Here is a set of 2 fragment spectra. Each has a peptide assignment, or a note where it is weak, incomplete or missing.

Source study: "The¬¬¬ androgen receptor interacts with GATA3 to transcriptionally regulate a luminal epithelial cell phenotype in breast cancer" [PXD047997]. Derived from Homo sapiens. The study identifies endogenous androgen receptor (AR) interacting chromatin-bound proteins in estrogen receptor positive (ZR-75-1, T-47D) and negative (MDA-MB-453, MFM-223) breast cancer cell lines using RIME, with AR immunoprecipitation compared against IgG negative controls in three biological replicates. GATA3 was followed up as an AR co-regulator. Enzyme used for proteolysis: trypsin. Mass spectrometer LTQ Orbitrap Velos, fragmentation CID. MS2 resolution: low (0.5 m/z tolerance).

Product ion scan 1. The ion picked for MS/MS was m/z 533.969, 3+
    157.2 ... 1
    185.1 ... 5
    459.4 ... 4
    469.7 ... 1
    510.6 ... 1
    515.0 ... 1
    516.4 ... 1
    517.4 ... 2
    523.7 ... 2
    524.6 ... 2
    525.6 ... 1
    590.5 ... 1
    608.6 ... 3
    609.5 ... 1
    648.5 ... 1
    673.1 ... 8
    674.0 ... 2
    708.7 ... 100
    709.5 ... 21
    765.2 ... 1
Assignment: LAATSASARVVAAGAQR
Match probability: 60%
Annotated peaks:
    157.2 ... 1 <?>
    185.1 ... 5 <b2>
    459.4 ... 4 <?>
    469.7 ... 1 <?>
    510.6 ... 1 <?>
    515.0 ... 1 <?>
    516.4 ... 1 <?>
    517.4 ... 2 <?>
    523.7 ... 2 <?>
    524.6 ... 2 <?>
    525.6 ... 1 <?>
    590.5 ... 1 <?>
    608.6 ... 3 <?>
    609.5 ... 1 <?>
    648.5 ... 1 <?>
    673.1 ... 8 <b8>
    674.0 ... 2 <b8 iso1>
    708.7 ... 100 <y15++>
    709.5 ... 21 <?>
    765.2 ... 1 <?>

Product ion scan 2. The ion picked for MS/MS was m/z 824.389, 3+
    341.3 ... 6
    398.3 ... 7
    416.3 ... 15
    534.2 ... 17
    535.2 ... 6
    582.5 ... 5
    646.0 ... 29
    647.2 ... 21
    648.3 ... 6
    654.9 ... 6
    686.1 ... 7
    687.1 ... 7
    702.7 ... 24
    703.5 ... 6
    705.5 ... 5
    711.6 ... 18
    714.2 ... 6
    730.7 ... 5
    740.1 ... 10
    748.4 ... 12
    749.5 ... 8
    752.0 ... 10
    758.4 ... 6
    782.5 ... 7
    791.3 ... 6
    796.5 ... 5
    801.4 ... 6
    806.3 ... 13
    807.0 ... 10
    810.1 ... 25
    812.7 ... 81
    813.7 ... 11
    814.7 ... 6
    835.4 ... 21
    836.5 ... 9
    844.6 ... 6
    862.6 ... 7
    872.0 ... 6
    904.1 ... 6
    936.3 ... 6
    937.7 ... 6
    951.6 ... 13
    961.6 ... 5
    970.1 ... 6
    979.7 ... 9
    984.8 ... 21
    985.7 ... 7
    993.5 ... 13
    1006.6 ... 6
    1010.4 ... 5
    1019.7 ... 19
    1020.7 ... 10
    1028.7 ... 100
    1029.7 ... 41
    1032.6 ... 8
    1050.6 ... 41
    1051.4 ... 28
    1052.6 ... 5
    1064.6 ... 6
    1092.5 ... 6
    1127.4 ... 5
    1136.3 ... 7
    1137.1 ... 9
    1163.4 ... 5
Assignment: EASGAPTSSKDNYLGGTSTISDNAK
Match probability: 99%
Annotated peaks:
    341.3 ... 6 <?>
    398.3 ... 7 <b5-H2O>
    416.3 ... 15 <b5>
    534.2 ... 17 <y5>
    535.2 ... 6 <y5 iso1>
    582.5 ... 5 <y12++>
    646.0 ... 29 <b13-H2O++>
    647.2 ... 21 <y6>
    648.3 ... 6 <y6 iso1>
    654.9 ... 6 <?>
    686.1 ... 7 <?>
    687.1 ... 7 <?>
    702.7 ... 24 <?>
    703.5 ... 6 <?>
    705.5 ... 5 <?>
    711.6 ... 18 <b14++>
    714.2 ... 6 <?>
    730.7 ... 5 <?>
    740.1 ... 10 <b15++>
    748.4 ... 12 <y7>
    749.5 ... 8 <?>
    752.0 ... 10 <?>
    758.4 ... 6 <?>
    782.5 ... 7 <?>
    791.3 ... 6 <?>
    796.5 ... 5 <?>
    801.4 ... 6 <?>
    806.3 ... 13 <?>
    807.0 ... 10 <?>
    810.1 ... 25 <b17-H2O++>
    812.7 ... 81 <?>
    813.7 ... 11 <?>
    814.7 ... 6 <?>
    835.4 ... 21 <y8>
    836.5 ... 9 <y8 iso1>
    844.6 ... 6 <?>
    862.6 ... 7 <b18++>
    872.0 ... 6 <?>
    904.1 ... 6 <?>
    936.3 ... 6 <?>
    937.7 ... 6 <?>
    951.6 ... 13 <?>
    961.6 ... 5 <?>
    970.1 ... 6 <?>
    979.7 ... 9 <?>
    984.8 ... 21 <?>
    985.7 ... 7 <?>
    993.5 ... 13 <y10>
    1006.6 ... 6 <?>
    1010.4 ... 5 <?>
    1019.7 ... 19 <y20-H2O++>
    1020.7 ... 10 <?>
    1028.7 ... 100 <y20++>
    1029.7 ... 41 <?>
    1032.6 ... 8 <y11-H2O>
    1050.6 ... 41 <y11>
    1051.4 ... 28 <y11 iso1>
    1052.6 ... 5 <?>
    1064.6 ... 6 <?>
    1092.5 ... 6 <y22++>
    1127.4 ... 5 <?>
    1136.3 ... 7 <y23++>
    1137.1 ... 9 <?>
    1163.4 ... 5 <?>